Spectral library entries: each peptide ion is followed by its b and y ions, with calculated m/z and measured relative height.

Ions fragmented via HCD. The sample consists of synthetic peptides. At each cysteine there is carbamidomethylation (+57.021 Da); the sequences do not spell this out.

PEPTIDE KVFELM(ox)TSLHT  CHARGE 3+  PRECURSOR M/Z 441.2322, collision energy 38
#1 120.066: 17.0 "y1"
#2 129.066: 3.0 "y2++"
#3 228.171: 8.0 "b2"
#4 229.124: 2.0 "y4++"
#5 257.124: 100.0 "y2"
#6 370.208: 16.0 "y3"
#7 375.239: 14.0 "b3"
#8 433.228: 3.0 "b7++"
#9 457.241: 32.0 "y4"
#10 504.282: 28.0 "b4"
#11 558.288: 25.0 "y5"
#12 617.366: 25.0 "b5"
#13 705.324: 4.0 "y6"
#14 764.401: 1.0 "b6"
#15 865.449: 2.0 "b7"

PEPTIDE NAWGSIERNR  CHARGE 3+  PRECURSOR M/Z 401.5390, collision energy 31
#1 175.119: 9.0 "y1"
#2 186.087: 7.0 "b2"
#3 223.135: 8.0 "y3++"
#4 289.162: 3.0 "y2"
#5 344.198: 2.0 "y5++"
#6 372.167: 1.0 "b3"
#7 387.714: 6.0 "y6++"
#8 416.225: 100.0 "y7++"
#9 445.263: 1.0 "y3"
#10 509.265: 61.0 "y8++"
#11 544.783: 15.0 "y9++"
#12 831.443: 1.0 "y7"

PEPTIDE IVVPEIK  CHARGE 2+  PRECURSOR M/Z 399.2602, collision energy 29
#1 147.113: 8.0 "y1"
#2 213.160: 58.0 "b2"
#3 243.650: 3.0 "y4++"
#4 260.197: 39.0 "y2"
#5 293.184: 2.0 "y5++"
#6 312.228: 3.0 "b3"
#7 389.239: 5.0 "y3"
#8 486.292: 100.0 "y4"
#9 538.324: 2.0 "b5"
#10 585.361: 90.0 "y5"
#11 684.429: 29.0 "y6"

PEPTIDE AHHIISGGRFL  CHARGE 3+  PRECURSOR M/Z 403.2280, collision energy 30
#1 132.102: 1.0 "y1"
#2 209.103: 14.0 "b2"
#3 230.127: 2.0 "b4++"
#4 279.170: 1.0 "y2"
#5 286.669: 2.0 "b5++"
#6 318.677: 2.0 "y6++"
#7 330.185: 2.0 "b6++"
#8 346.162: 74.0 "b3"
#9 459.246: 34.0 "b4"
#10 492.293: 7.0 "y4"
#11 549.314: 31.0 "y5"
#12 572.330: 2.0 "b5"
#13 636.346: 100.0 "y6"
#14 749.430: 7.0 "y7"
#15 862.515: 2.0 "y8"

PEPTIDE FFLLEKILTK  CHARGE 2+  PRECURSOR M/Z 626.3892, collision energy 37
#1 147.113: 51.0 "y1"
#2 248.160: 28.0 "y2"
#3 295.144: 100.0 "b2"
#4 361.245: 26.0 "y3"
#5 408.228: 31.0 "b3"
#6 474.329: 28.0 "y4"
#7 479.321: 24.0 "y8++"
#8 602.424: 26.0 "y5"
#9 731.466: 36.0 "y6"
#10 844.550: 58.0 "y7"
#11 957.634: 54.0 "y8"

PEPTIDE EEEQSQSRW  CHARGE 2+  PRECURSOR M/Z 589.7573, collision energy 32
#1 205.097: 7.0 "y1"
#2 259.092: 18.0 "b2"
#3 361.198: 13.0 "y2"
#4 388.135: 3.0 "b3"
#5 396.193: 1.0 "y6++"
#6 448.230: 46.0 "y3"
#7 576.289: 33.0 "y4"
#8 663.321: 100.0 "y5"
#9 791.379: 45.0 "y6"
#10 920.422: 44.0 "y7"
#11 974.417: 3.0 "b8"
#12 1049.465: 3.0 "y8"

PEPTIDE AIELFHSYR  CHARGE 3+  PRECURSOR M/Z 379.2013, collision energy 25
#1 175.119: 6.0 "y1"
#2 185.128: 18.1 "b2"
#3 281.640: 28.9 "y4++"
#4 314.171: 1.2 "b3"
#5 338.182: 4.8 "y2"
#6 355.174: 36.1 "y5++"
#7 411.716: 24.1 "y6++"
#8 425.214: 32.5 "y3"
#9 476.238: 100.0 "y7++"
#10 532.780: 20.5 "y8++"
#11 562.273: 32.5 "y4"
#12 709.342: 26.5 "y5"
#13 822.426: 4.8 "y6"

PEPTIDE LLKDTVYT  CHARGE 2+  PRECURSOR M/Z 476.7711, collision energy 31
#1 120.066: 100.0 "y1"
#2 227.175: 11.0 "b2"
#3 283.129: 58.0 "y2"
#4 355.270: 4.0 "b3"
#5 470.297: 21.0 "b4"
#6 571.345: 21.0 "b5"
#7 670.413: 67.0 "b6"
#8 726.367: 28.0 "y6"
#9 833.477: 12.0 "b7"
#10 839.451: 8.0 "y7"

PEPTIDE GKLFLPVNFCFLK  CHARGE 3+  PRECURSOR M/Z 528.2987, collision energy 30
#1 147.113: 11.0 "y1"
#2 186.124: 9.0 "b2"
#3 260.197: 7.0 "y2"
#4 280.184: 4.0 "b5++"
#5 299.208: 6.0 "b3"
#6 328.710: 54.0 "b6++"
#7 357.686: 4.0 "y5++"
#8 378.244: 3.0 "b7++"
#9 407.265: 11.0 "y3"
#10 435.266: 2.0 "b8++"
#11 446.276: 20.0 "b4"
#12 512.768: 19.0 "y8++"
#13 559.360: 94.0 "b5"
#14 567.296: 24.0 "y4"
#15 569.310: 3.0 "y9++"
#16 656.413: 19.0 "b6"
#17 714.364: 32.0 "y5"
#18 755.481: 11.0 "b7"
#19 828.407: 100.0 "y6"
#20 869.524: 3.0 "b8"
#21 927.476: 14.0 "y7"
#22 1024.528: 10.0 "y8"

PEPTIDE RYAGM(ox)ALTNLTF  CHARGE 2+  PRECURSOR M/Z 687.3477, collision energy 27
#1 166.086: 19.0 "y1"
#2 267.134: 63.0 "y2"
#3 320.172: 1.0 "b2"
#4 333.655: 7.0 "b6++"
#5 380.218: 3.0 "y3"
#6 390.197: 14.0 "b7++"
#7 391.209: 4.0 "b3"
#8 440.721: 13.0 "b8++"
#9 448.230: 2.0 "b4"
#10 494.261: 2.0 "y4"
#11 497.742: 16.0 "b9++"
#12 554.284: 100.0 "b10++"
#13 595.266: 10.0 "b5"
#14 604.808: 54.0 "b11++"
#15 666.303: 23.0 "b6"
#16 779.387: 48.0 "b7"
#17 880.435: 27.0 "b8"
#18 994.477: 67.0 "b9"
#19 1107.562: 65.0 "b10"
#20 1208.609: 9.0 "b11"

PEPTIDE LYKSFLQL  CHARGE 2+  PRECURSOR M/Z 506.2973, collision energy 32
#1 132.102: 100.0 "y1"
#2 260.160: 28.0 "y2"
#3 277.155: 27.0 "b2"
#4 373.245: 7.0 "y3"
#5 376.721: 9.0 "b6++"
#6 405.250: 9.0 "b3"
#7 492.282: 14.0 "b4"
#8 639.350: 80.0 "b5"
#9 735.440: 92.0 "y6"
#10 752.434: 71.0 "b6"
#11 880.493: 21.0 "b7"
#12 898.503: 40.0 "y7"

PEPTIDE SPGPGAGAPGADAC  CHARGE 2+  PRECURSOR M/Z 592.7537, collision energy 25
#1 179.048: 100.0 "y1"
#2 250.086: 29.0 "y2"
#3 365.113: 8.0 "y3"
#4 436.150: 1.0 "y4"
#5 467.225: 4.0 "b6"
#6 524.246: 3.0 "b7"
#7 590.224: 42.0 "y6"
#8 595.283: 52.0 "b8"
#9 661.261: 1.0 "y7"
#10 692.336: 1.0 "b9"
#11 718.282: 1.0 "y8"
#12 749.358: 7.0 "b10"
#13 820.395: 11.0 "b11"
#14 935.422: 26.0 "b12"
#15 1006.459: 42.0 "b13"